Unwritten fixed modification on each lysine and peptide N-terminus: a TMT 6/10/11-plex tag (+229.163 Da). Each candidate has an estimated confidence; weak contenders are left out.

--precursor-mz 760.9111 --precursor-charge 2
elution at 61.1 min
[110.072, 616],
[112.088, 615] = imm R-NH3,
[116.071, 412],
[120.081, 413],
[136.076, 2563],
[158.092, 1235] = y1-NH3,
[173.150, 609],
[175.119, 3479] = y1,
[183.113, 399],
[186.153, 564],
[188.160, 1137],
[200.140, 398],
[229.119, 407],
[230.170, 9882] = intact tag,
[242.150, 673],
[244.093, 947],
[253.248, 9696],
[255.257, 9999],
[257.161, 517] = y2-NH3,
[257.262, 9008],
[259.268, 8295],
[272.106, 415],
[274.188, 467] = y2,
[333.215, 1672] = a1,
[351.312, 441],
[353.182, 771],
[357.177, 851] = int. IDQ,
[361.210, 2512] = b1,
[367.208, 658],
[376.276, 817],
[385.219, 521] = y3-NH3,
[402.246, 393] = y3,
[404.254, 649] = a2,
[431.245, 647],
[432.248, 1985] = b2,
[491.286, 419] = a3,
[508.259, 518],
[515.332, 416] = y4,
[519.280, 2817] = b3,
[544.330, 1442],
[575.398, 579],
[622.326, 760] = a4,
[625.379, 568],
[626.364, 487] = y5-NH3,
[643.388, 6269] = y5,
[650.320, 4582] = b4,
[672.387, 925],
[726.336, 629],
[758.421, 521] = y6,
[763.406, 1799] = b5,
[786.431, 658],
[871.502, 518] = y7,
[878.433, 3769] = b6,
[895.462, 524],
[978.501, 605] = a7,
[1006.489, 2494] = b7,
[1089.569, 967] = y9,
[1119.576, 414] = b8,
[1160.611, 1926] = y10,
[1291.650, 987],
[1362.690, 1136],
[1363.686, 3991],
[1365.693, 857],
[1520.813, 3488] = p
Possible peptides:
* MASMIDQLQVR (0.99)
Elemental formula: C61[13C]4H114N17[15N]O19S2; Monoisotopic mass: 1519.8054 Da; Bond coverage: 10 of 10; Observed mass: 1519.808 Da

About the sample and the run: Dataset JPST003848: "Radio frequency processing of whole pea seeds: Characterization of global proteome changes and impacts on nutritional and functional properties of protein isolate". Sampled organism(s): Lathyrus oleraceus subsp. oleraceus. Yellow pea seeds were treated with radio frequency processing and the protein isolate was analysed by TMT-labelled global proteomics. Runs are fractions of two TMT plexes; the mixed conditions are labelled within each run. Recorded for this sample: material: seed protein isolate. Proteolytic enzyme: trypsin. The mass spectrometer was Q Exactive.